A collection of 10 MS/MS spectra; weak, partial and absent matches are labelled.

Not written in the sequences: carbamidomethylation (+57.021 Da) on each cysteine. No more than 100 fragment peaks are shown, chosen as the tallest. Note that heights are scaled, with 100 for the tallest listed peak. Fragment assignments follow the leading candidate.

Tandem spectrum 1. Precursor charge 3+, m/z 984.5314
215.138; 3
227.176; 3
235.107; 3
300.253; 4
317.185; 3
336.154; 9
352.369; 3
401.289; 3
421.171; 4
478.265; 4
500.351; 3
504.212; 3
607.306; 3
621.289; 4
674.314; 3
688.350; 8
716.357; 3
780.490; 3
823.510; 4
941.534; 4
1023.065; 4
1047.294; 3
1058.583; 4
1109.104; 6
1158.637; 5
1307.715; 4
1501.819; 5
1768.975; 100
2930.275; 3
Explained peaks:
m/z 215.138: b2
m/z 227.176: LI internal
m/z 235.107: AY internal
m/z 336.154: TAY internal
m/z 401.289: y3
m/z 421.171: SGFE internal
m/z 500.351: y4
m/z 716.357: b7-18
m/z 823.510: y7
m/z 941.534: y17^2
m/z 1023.065: y18^2
m/z 1058.583: y19^2
m/z 1109.104: y20^2
m/z 1158.637: y21^2
m/z 1501.819: y13
m/z 1768.975: y16
Match: LTSGFEVTAYIPGIGHNLQEHSVVLIR as its M+1 isotope
Conf.: 90%
Competing matches: n/a
Molecular formula: C134H212N36O39 | Monoisotopic mass: 2949.5712 Da

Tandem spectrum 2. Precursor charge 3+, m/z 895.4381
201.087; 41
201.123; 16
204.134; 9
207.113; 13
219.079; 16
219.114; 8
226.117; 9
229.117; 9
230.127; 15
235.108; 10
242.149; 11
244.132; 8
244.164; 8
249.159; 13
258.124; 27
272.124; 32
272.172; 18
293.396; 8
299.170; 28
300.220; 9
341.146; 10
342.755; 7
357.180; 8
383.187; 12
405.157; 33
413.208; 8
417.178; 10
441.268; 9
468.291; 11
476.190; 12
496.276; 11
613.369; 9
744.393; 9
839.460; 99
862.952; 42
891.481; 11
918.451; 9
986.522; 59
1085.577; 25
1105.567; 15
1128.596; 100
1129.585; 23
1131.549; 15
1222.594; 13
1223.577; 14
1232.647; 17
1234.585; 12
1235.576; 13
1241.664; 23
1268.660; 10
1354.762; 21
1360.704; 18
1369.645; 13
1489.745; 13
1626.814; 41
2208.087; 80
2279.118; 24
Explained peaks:
m/z 201.123: EV-28 internal
m/z 219.079: M[+15.9949]A internal
m/z 226.117: PQ internal
m/z 229.117: EV internal
m/z 230.127: a2
m/z 242.149: QI internal
m/z 258.124: b2
m/z 272.172: y2
m/z 405.157: b3
m/z 476.190: b4
m/z 613.369: y5
m/z 839.460: y7
m/z 986.522: y8
m/z 1085.577: y9
m/z 1131.549: y19-17^2
m/z 1232.647: y10
m/z 1360.704: y11
m/z 1489.745: y12
m/z 1626.814: y13
m/z 2208.087: y18
m/z 2279.118: y19
Match: AWM[+15.9949]APQDQIHEQFVFPEEVLPR as its M+1 isotope
Conf.: 95%
Competing matches: n/a
Molecular formula: C123H179N31O35S | Monoisotopic mass: 2682.2901 Da

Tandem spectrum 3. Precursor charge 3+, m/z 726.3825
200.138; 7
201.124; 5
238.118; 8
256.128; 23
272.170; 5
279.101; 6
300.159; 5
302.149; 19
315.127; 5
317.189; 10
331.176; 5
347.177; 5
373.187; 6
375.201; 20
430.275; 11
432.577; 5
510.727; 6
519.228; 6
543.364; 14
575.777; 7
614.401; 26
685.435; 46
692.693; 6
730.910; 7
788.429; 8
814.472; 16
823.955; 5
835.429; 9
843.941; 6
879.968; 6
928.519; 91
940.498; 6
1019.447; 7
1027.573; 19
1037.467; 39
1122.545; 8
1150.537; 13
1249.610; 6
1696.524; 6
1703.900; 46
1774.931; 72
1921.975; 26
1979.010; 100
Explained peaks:
m/z 238.118: b3-18
m/z 256.128: b3
m/z 302.149: PGF internal
m/z 315.127: NEA internal
m/z 317.189: y3
m/z 373.187: PGFA internal
m/z 430.275: y4
m/z 543.364: y5
m/z 614.401: y6
m/z 685.435: y7
m/z 692.693: y21^3
m/z 788.429: y15^2
m/z 814.472: y8
m/z 823.955: y16^2
m/z 843.941: y17-17^2
m/z 928.519: y9
m/z 1019.447: b11-18
m/z 1027.573: y10
m/z 1037.467: b11
m/z 1122.545: a12
m/z 1150.537: b12
m/z 1249.610: b13
m/z 1703.900: y17
m/z 1774.931: y18
m/z 1921.975: y19
m/z 1979.010: y20
Match: TPGFAGADLANLVNEAALLAAR and a sodium ion in place of a proton (+21.982 Da), position not fixed by the fragments
Conf.: 90%
Competing matches: n/a

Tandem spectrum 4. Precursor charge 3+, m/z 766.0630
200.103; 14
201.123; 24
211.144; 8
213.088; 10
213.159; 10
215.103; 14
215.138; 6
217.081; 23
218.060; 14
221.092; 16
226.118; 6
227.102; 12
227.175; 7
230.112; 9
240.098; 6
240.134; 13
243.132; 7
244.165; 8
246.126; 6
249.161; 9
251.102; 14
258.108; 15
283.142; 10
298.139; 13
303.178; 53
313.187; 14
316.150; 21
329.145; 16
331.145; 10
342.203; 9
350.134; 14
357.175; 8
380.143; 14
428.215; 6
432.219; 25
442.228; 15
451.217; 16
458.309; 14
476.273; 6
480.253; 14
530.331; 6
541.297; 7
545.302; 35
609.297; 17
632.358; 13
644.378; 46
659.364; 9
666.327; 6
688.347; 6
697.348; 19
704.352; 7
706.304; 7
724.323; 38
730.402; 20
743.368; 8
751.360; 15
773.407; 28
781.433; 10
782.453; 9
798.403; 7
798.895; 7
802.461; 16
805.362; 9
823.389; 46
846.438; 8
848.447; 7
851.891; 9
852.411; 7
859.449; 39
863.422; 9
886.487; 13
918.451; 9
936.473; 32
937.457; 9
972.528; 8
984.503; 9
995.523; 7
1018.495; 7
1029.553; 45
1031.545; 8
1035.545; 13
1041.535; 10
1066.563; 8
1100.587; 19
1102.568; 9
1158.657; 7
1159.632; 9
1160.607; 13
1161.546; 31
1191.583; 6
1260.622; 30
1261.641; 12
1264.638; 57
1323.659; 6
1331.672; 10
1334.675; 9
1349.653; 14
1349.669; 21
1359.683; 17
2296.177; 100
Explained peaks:
m/z 215.103: b2
m/z 329.145: b3
m/z 480.253: y4
m/z 609.297: y5
m/z 704.352: b6
m/z 706.304: y6-18
m/z 724.323: y6
m/z 823.389: y7
m/z 918.451: y8-18
m/z 936.473: y8
m/z 1035.545: y9
m/z 1161.546: b10
m/z 1260.622: b11
m/z 1359.683: b12
Match: DVNYIVRGDEVVIVDEFTGR as its M+1 isotope
Conf.: 98%
Competing matches: n/a
Molecular formula: C101H159N27O34 | Monoisotopic mass: 2294.1543 Da

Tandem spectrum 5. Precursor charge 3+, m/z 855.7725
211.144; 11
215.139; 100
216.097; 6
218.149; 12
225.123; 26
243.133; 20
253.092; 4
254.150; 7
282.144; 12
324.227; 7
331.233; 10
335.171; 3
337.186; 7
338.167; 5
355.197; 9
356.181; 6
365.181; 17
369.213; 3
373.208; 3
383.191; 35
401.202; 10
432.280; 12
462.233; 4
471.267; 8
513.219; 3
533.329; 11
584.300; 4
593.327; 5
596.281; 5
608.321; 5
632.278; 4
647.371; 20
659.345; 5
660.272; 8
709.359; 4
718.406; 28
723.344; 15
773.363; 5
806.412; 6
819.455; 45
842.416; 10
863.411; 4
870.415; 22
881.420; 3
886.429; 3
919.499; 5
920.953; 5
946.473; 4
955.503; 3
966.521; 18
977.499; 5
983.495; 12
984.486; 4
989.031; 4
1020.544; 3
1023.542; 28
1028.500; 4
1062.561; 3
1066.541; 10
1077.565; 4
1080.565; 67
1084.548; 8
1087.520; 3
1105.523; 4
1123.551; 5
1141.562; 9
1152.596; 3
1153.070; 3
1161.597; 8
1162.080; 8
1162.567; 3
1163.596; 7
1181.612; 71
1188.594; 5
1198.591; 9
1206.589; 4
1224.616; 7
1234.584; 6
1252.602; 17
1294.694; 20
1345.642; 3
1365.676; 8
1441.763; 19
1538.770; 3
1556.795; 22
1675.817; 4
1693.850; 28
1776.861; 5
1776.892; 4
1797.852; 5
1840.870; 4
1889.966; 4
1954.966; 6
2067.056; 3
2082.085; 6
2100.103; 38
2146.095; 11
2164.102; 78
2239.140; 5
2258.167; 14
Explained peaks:
m/z 211.144: PI internal
m/z 215.139: a2
m/z 216.097: NT internal
m/z 218.149: y2
m/z 225.123: b2-18
m/z 243.133: b2
m/z 253.092: HD internal
m/z 282.144: b3-18
m/z 324.227: PII internal
m/z 331.233: y3
m/z 369.213: IGTP internal
m/z 373.208: a4
m/z 383.191: b4-18
m/z 401.202: b4
m/z 432.280: y4
m/z 533.329: y5
m/z 593.327: b6-18
m/z 608.321: PIIM[+15.9949]H internal
m/z 647.371: y6
m/z 718.406: y7
m/z 723.344: PIIM[+15.9949]HD internal
m/z 819.455: y8
m/z 920.953: y17^2
m/z 966.521: y9
m/z 1023.542: y10
m/z 1062.561: y11-18
m/z 1080.565: y11
m/z 1105.523: b10-18
m/z 1123.551: b10
m/z 1152.596: y22-18^2
m/z 1153.070: y22-17^2
m/z 1161.597: y22^2
m/z 1163.596: y12-18
m/z 1181.612: y12
m/z 1252.602: b11-18
m/z 1294.694: y13
m/z 1365.676: b12-18
m/z 1441.763: y14
m/z 1538.770: y15-18
m/z 1556.795: y15
m/z 1693.850: y16
m/z 1776.892: y17-64
m/z 1840.870: y17
m/z 1889.966: y18-64
m/z 2067.056: y19
m/z 2100.103: y20-64
m/z 2146.095: y20-18
m/z 2164.102: y20
m/z 2258.167: y22-64
Match: EIGTPIIM[+15.9949]HDFLTGGFTANTTLAK as its M+1 isotope
Conf.: 98%
Competing matches: n/a
Molecular formula: C115H182N28O36S | Monoisotopic mass: 2563.2992 Da

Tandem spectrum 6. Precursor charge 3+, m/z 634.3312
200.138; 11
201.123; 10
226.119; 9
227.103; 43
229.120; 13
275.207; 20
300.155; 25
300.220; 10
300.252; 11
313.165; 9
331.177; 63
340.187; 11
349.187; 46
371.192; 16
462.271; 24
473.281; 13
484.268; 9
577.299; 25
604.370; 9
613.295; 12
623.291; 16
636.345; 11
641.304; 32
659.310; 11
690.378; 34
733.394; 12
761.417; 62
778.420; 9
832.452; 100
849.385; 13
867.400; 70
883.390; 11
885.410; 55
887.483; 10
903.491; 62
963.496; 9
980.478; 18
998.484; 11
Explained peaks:
m/z 227.103: PE internal
m/z 300.155: ALD internal
m/z 331.177: y2-18
m/z 340.187: PEL internal
m/z 349.187: y2
m/z 371.192: AALD internal
m/z 462.271: y3
m/z 577.299: y4
m/z 641.304: b6-18
m/z 659.310: b6
m/z 690.378: y5
m/z 761.417: y6
m/z 832.452: y7
m/z 867.400: b8-18
m/z 885.410: b8
m/z 903.491: y8
m/z 980.478: b9-18
m/z 998.484: b9
Match: EAGKWSPELAAALDLW[+15.9949]K
Conf.: 75%
Competing matches: something else (25%)

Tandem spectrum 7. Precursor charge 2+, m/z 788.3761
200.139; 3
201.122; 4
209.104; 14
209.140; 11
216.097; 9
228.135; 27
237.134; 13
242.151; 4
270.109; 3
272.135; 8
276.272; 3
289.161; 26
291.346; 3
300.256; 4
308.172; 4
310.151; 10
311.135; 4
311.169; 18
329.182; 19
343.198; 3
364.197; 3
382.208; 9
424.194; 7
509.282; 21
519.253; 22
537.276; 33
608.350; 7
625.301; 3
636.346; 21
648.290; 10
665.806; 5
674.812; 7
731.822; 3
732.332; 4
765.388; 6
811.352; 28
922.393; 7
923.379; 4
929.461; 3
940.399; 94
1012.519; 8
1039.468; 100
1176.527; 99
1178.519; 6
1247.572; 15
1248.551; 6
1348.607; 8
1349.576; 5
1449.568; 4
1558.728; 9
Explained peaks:
m/z 200.139: a2
m/z 209.104: AH internal
m/z 209.140: HV-28 internal
m/z 216.097: NT internal
m/z 228.135: b2
m/z 237.134: HV internal
m/z 272.135: y2-17
m/z 289.161: y2
m/z 308.172: AHV internal
m/z 310.151: TAH internal
m/z 311.169: b3-18
m/z 329.182: b3
m/z 382.208: b4-18
m/z 424.194: NTAH internal
m/z 509.282: a5
m/z 519.253: y4
m/z 537.276: b5
m/z 608.350: a6
m/z 636.346: b6
m/z 648.290: y5
m/z 665.806: y11-18^2
m/z 674.812: y11^2
m/z 731.822: y12^2
m/z 765.388: b7
m/z 811.352: y6
m/z 922.393: y7-18
m/z 923.379: y7-17
m/z 940.399: y7
m/z 1039.468: y8
m/z 1176.527: y9
m/z 1247.572: y10
m/z 1348.607: y11
Match: INTAHVEYETENR
Conf.: 99%
Competing matches: n/a
Molecular formula: C66H102N20O25 | Monoisotopic mass: 1574.7325 Da

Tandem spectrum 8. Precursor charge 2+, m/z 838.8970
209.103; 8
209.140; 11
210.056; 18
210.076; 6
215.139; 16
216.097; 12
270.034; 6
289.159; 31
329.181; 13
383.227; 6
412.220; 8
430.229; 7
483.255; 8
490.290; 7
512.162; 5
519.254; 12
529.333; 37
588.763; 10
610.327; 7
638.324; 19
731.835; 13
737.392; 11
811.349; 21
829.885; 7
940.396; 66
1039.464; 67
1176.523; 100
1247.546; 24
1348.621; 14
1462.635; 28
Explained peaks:
m/z 209.103: AH internal
m/z 215.139: b2
m/z 216.097: NT internal
m/z 289.159: y2
m/z 329.181: b3
m/z 412.220: b4-18
m/z 430.229: b4
m/z 483.255: b5-18
m/z 519.254: y4
m/z 588.763: y9^2
m/z 610.327: a6
m/z 638.324: b6
m/z 731.835: y12^2
m/z 737.392: b7
m/z 811.349: y6
m/z 829.885: prec-18^2
m/z 940.396: y7
m/z 1039.464: y8
m/z 1176.523: y9
m/z 1247.546: y10
m/z 1348.621: y11
m/z 1462.635: y12
Match: TINTAHVEYETENR
Conf.: 99%
Competing matches: n/a
Molecular formula: C70H109N21O27 | Monoisotopic mass: 1675.7802 Da

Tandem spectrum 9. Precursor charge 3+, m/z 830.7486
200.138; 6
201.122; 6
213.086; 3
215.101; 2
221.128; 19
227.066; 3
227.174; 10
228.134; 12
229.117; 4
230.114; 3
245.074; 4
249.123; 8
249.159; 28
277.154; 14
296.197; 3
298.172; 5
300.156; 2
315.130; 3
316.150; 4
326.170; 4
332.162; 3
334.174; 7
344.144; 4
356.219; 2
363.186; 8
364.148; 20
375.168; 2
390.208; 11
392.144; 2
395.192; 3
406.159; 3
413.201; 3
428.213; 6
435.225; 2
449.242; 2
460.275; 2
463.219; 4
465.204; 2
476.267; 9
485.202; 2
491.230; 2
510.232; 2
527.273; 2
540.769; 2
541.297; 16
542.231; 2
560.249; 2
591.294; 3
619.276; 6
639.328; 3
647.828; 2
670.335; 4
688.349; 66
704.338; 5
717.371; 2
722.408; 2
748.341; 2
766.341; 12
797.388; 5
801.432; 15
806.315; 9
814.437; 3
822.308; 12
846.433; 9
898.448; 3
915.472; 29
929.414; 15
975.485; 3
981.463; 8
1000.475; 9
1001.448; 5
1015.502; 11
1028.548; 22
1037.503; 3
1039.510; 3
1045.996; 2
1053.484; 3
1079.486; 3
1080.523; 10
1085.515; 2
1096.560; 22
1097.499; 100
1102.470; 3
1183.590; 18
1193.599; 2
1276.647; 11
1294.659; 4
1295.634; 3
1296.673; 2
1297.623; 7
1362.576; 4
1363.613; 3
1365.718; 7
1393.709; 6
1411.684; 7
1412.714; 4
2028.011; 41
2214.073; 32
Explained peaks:
m/z 249.159: a2
m/z 277.154: b2
m/z 298.172: PVT internal
m/z 332.162: PAY internal
m/z 334.174: b3
m/z 375.168: y6-17^2
m/z 390.208: y3
m/z 465.204: y7^2
m/z 485.202: b4
m/z 619.276: y5
m/z 748.341: y6-18
m/z 766.341: y6
m/z 846.433: y15-17^2
m/z 929.414: y7
m/z 981.463: b9
m/z 1079.486: y9-18
m/z 1080.523: b10
m/z 1097.499: y9
m/z 1193.599: b11
m/z 1276.647: b12-18
m/z 1294.659: b12
m/z 1297.623: y11
m/z 1393.709: b13
m/z 2214.073: y20
Match: YLGEPVTQAVITVPAYFNDSQR with a sodium ion in place of a proton (+21.982 Da); the site is not settled
Conf.: 90%
Competing matches: n/a

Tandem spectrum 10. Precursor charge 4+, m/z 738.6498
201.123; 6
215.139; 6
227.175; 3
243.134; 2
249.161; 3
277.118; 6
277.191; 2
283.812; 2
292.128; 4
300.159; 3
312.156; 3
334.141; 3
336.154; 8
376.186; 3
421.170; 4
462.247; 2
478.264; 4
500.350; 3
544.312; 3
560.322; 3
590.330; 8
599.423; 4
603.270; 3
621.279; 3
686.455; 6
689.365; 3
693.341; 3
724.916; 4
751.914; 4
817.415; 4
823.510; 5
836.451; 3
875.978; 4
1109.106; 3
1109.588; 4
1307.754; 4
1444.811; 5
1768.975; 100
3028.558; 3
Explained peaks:
m/z 201.123: VT internal
m/z 215.139: b2
m/z 227.175: LI internal
m/z 277.118: FE internal
m/z 292.128: SGF internal
m/z 334.141: GFE internal
m/z 336.154: TAY internal
m/z 376.186: FEV internal
m/z 421.170: SGFE internal
m/z 462.247: PGIGH internal
m/z 500.350: y4
m/z 590.330: y16^3
m/z 599.423: y5
m/z 686.455: y6
m/z 817.415: b8-18
m/z 823.510: y7
m/z 875.978: y16-18^2
m/z 1109.106: y20^2
m/z 1444.811: y12
m/z 1768.975: y16
Match: LTSGFEVTAYIPGIGHNLQEHSVVLIR as its M+1 isotope
Conf.: 90%
Competing matches: n/a
Molecular formula: C134H212N36O39 | Monoisotopic mass: 2949.5712 Da

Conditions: The study covers Synechococcus sp. and Picosynechococcus sp. PCC 7002. APEX2 proximity labelling was used to map the thylakoid lumen proteome of the cyanobacterium Synechococcus sp. PCC 7002. Biotinylated proteins from cells expressing lumen-targeted PsbU-APEX2 were compared with those from cells expressing cytoplasmic GFP-APEX2 (two independent samples each) by label-free proteomics. Digested with trypsin. Spectra from Q Exactive HF-X. Multiply charged fragments may be listed at their singly charged m/z, since the data were charge-deconvoluted.